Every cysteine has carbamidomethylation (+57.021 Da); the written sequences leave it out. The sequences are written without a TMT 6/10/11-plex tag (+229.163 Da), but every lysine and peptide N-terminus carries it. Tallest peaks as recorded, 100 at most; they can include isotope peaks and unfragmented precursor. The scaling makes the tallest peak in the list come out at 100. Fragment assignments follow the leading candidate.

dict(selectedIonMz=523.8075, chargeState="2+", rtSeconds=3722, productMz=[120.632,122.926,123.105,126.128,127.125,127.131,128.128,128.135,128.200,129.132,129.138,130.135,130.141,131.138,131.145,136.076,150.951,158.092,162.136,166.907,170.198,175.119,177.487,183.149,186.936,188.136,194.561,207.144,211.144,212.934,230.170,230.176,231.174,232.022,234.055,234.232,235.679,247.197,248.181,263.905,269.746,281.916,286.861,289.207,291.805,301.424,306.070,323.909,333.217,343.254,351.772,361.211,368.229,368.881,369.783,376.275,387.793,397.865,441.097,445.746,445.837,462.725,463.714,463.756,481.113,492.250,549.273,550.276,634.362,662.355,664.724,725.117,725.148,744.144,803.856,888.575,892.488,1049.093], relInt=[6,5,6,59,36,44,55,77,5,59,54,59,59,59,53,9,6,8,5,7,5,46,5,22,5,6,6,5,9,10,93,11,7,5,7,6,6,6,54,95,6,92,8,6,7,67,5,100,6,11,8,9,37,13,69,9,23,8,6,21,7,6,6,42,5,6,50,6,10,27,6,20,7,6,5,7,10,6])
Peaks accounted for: 175.119 (y1+), 361.211 (b1+), 492.250 (b2+), 549.273 (b3+), 662.355 (b4+), 158.092 (y1-NH3+), 368.229 (y3-NH3+), 333.217 (a1+), 634.362 (a4+), 230.170 (whole tag), 126.128 (reporter ion), 127.125 (reporter ion), 127.131 (reporter ion), 128.128 (reporter ion), 128.135 (reporter ion), 129.132 (reporter ion), 129.138 (reporter ion), 130.135 (reporter ion), 130.141 (reporter ion), 131.138 (reporter ion), 131.145 (reporter ion), 231.174 (whole tag M+1), 550.276 (b3+ M+1)
Plausible peptides:
1. MMGIPIR (0.90)
Mods: only the fixed ones; Explained intensity: 50%; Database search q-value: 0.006; Residues the ladder does not order: P5-I6

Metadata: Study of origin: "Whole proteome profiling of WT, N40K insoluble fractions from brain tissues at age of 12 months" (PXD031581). Sample origin: Mus musculus. Recorded for this sample: run type: fraction series; material: hippocampus; time: 12 months of age; extract: RIPA-insoluble fraction (8 M urea, 2% SDS); tmt mix: wild type and N40K transgenic; fraction: 28. Proteolytic enzyme: trypsin. The instrument in this experiment was Q Exactive HF; ions were fragmented by HCD.